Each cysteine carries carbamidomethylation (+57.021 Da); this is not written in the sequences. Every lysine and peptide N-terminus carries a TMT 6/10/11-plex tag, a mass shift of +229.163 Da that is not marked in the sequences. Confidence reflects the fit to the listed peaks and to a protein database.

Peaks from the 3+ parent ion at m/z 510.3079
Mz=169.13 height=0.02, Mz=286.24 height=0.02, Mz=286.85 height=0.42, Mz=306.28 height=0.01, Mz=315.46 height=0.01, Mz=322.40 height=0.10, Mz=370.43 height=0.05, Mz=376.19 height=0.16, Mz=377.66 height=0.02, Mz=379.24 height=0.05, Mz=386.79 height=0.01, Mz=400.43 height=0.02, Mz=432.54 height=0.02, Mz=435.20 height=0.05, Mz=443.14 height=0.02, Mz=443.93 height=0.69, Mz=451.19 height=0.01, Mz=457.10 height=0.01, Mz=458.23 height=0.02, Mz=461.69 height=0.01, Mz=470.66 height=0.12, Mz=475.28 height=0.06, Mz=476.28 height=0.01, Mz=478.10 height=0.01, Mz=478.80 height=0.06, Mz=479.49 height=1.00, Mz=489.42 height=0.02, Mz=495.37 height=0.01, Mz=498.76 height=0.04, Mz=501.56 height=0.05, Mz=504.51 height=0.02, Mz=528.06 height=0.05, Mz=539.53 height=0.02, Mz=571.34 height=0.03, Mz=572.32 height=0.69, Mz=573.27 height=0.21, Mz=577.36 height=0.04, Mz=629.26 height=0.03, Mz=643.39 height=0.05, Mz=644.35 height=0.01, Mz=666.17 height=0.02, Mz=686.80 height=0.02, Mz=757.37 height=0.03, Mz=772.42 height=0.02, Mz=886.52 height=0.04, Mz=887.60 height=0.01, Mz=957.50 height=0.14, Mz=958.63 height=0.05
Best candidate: AINTQEAPVK (0.99)
Modified residues: only the fixed ones
Chemical formula: C62[13C]8H119N15[15N]2O20
Calculated mass: 1527.9026 Da
Backbone bonds with an ion: 6 of 9
Fragment assignments: y1 (376.19) | y2 (475.28) | y3 (572.32) | y3(2+) (286.85) | y4 (643.39) | y4(2+) (322.40) | y5 (772.42) | b4 (629.26) | b5 (757.37) | b5(2+) (379.24) | b6 (886.52) | b6(2+) (443.93) | b7 (957.50) | b7(2+) (479.49) | b9(2+) (577.36) | y2-NH3 (458.23) | b7-H2O(2+) or b7-NH3(2+) (470.66) | y2 M+1 (476.28) | y3 M+1 (573.27) | y4 M+1 (644.35) | b6 M+1 (887.60) | b7 M+1 (958.63)

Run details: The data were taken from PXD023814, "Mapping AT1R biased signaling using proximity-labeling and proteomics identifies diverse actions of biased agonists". Sample: Homo sapiens. Sample conditions: material: cells (streptavidin-enriched proximity-labeled proteins); genotype: doxycycline-inducible AT1R-APEX overexpression; extract: biotin-streptavidin enrichment; method: TMT multiplexed labeling, Orbitrap. The proteins underwent trypsin digestion. Fragmented using CID. Fragment masses are of low resolution, good to about 0.5 m/z.